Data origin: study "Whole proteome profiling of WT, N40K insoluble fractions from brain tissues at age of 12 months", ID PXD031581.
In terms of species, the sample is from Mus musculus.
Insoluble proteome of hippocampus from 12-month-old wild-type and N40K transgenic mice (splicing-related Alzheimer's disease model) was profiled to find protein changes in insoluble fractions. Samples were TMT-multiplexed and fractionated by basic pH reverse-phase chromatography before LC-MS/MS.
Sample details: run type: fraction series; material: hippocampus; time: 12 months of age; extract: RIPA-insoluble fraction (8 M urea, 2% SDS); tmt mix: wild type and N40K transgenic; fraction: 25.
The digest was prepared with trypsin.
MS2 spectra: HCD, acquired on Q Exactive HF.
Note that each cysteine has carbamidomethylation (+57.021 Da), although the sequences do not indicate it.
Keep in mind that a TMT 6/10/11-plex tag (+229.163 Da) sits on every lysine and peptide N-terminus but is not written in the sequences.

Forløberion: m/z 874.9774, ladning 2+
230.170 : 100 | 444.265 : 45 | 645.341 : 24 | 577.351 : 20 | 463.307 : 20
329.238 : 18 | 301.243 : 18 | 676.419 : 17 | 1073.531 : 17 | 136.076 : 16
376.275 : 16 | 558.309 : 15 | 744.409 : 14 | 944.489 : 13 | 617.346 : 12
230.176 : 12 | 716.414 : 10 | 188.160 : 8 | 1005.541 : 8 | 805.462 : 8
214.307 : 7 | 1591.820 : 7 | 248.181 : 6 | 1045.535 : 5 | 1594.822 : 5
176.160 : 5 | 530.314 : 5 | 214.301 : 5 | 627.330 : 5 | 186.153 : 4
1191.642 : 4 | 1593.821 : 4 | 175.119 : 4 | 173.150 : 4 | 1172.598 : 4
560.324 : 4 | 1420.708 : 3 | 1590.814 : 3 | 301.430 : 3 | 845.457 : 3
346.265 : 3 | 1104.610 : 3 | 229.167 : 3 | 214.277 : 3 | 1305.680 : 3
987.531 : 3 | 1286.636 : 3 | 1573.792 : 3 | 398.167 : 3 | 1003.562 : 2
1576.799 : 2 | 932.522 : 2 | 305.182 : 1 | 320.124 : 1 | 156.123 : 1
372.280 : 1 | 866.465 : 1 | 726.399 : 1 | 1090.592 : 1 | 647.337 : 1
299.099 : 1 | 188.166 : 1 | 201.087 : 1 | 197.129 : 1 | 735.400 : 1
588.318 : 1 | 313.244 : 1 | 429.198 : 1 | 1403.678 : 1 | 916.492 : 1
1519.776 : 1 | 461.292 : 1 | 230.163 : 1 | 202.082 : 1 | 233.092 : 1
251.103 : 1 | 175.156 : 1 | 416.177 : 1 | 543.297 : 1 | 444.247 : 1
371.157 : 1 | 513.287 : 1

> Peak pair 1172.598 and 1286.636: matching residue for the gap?
The two peaks differ by 114.038; this matches asparagine (N), residue mass 114.043.

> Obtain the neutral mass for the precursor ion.
The calculation (m/z − 1.00728) × 2 returns 1747.940 Da.

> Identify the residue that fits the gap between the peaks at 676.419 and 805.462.
Difference 129.043, in line with glutamate (E) (residue mass 129.043).

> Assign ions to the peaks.
376.275 -> y1 | 463.307 -> y2 | 577.351 -> y3 | 676.419 -> y4 | 805.462 -> y5 | 1005.541 -> y7 | 1104.610 -> y8 | 1191.642 -> y9 | 1305.680 -> y10 | 1420.708 -> y11 | 329.238 -> b1 | 444.265 -> b2 | 558.309 -> b3 | 645.341 -> b4 | 744.409 -> b5 | 944.489 -> b7 | 1073.531 -> b8 | 1172.598 -> b9 | 1286.636 -> b10 | 560.324 -> y3-NH3 | 987.531 -> y7-H2O | 1403.678 -> y11-NH3 | 627.330 -> b4-H2O | 726.399 -> b5-H2O | 301.243 -> a1 | 530.314 -> a3 | 617.346 -> a4 | 716.414 -> a5 | 916.492 -> a7 | 1045.535 -> a8 | 866.465 -> prec-NH3^2+ | 201.087 -> internal-EA | 202.082 -> internal-NS | 416.177 -> internal-DNSV | 429.198 -> internal-VEAE | 230.170 -> whole tag

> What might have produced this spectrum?
VDNSVEAEVNSK, probability 0.99